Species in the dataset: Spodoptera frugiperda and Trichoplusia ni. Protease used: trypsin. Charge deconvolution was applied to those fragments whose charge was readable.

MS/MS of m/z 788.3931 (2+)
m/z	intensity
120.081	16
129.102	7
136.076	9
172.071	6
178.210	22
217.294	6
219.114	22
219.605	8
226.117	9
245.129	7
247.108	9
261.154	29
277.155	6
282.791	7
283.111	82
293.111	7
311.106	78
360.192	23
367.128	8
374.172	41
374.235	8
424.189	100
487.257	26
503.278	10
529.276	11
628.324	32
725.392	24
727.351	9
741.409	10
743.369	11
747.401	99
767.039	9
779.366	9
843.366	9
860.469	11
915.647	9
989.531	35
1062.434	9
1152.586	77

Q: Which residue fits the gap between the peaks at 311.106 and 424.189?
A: The match is leucine or isoleucine (L/I): gap 113.083, residue mass 113.084.

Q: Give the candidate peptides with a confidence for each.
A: M[+15.9949]YIYELPFEINK
Probability correct: 99%
Could also be: none

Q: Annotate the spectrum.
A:
b3 424.189
y6 747.401
a2 283.111
b2 311.106
y9 1152.586
int PFE 374.172
y8 989.531
y2 261.154
int ELPF 487.257
b3-CH4SO 360.192
Imm-F 120.081
y4 503.278
b2-CH4SO 247.108
Imm-Y 136.076
y3 374.235
int PF 245.129
int YE 293.111
y1-H2O 129.102
int YI 277.155

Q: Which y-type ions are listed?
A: y2, y3, y4, y6, y8 and y9.

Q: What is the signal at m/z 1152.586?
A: Ion y9 is the peak at m/z 1152.586: the last 9 residues (YELPFEINK), charge 1+.

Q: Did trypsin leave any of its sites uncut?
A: No, none.

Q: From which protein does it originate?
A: non-specific serine/threonine protein kinase (LOC118270684, A0A9R0D6P6, Spodoptera frugiperda), residues 1 to 12 (shared; other genes: 1).